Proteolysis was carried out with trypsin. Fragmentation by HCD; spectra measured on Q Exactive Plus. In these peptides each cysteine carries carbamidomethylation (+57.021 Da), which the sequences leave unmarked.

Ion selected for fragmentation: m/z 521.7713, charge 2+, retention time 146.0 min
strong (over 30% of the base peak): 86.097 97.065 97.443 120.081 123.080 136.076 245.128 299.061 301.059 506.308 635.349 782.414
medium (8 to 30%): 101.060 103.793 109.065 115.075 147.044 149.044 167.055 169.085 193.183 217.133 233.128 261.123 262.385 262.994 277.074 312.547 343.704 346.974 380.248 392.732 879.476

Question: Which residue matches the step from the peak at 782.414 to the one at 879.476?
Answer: Here the gap is 97.062, a match for proline (P) with its residue mass of 97.053.

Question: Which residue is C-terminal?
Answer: Residue: arginine (R).

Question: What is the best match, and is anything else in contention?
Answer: YPFEALFR
Estimated probability: 0.99

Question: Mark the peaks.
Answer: 86.10 (immonium L/I) | 120.08 (immonium F) | 136.08 (immonium Y) | 217.13 (internal PF-CO) | 233.13 (a2) | 245.13 (internal PF) | 261.12 (b2) | 506.31 (y4) | 635.35 (y5) | 782.41 (y6) | 879.48 (y7)

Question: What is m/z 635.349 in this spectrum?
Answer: The peak at m/z 635.349 is y5: the last 5 residues (EALFR), charge 1+.

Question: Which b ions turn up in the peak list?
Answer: b2.